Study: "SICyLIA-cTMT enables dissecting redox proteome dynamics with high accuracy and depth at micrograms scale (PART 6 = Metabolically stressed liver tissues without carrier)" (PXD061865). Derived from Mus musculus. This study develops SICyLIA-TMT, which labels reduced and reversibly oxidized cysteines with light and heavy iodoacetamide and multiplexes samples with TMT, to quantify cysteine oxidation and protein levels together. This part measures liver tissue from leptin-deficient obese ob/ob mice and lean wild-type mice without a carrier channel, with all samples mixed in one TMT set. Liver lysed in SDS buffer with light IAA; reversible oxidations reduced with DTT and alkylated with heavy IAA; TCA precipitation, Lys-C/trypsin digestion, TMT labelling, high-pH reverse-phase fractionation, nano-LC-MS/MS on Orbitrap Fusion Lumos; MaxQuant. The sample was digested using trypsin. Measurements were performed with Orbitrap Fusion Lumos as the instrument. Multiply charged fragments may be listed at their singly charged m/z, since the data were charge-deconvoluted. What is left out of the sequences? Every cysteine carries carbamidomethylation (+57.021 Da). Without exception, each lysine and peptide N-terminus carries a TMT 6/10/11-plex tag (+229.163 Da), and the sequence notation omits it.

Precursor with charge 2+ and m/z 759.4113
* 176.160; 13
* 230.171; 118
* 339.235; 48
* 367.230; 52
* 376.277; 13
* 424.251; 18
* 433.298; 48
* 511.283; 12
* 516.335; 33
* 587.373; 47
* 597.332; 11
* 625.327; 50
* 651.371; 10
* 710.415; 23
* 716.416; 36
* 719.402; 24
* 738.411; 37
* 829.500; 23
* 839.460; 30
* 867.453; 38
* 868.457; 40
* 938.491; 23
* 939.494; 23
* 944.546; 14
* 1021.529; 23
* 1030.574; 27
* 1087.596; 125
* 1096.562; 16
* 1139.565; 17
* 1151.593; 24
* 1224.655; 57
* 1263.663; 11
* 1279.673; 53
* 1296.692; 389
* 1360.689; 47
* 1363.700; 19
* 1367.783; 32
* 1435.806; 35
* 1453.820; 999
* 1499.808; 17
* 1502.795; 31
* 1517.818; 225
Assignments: {"1517.818": "prec", "1087.596": "y9-CH4SO", "230.171": "cleaved tag", "367.230": "b1", "625.327": "b4", "339.235": "a1", "433.298": "y2", "587.373": "y4-CH4SO", "868.457": "b6 iso1", "867.453": "b6", "738.411": "b5", "716.416": "y5-CH4SO", "516.335": "y3-CH4SO", "839.460": "a6", "1030.574": "y8-CH4SO", "1151.593": "y9", "710.415": "a5", "829.500": "y6-CH4SO", "939.494": "b7 iso1", "1021.529": "b8-CH4SO", "938.491": "b7", "424.251": "b2", "376.277": "y1", "511.283": "b3", "597.332": "a4", "651.371": "y4"}
Candidates, best first:
#1 HGSNLEAM[Oxidation]GK (confidence 90%)
Explained intensity: 40%
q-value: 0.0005
Observed mass: 1516.808 Da
Order not shown by the fragments: none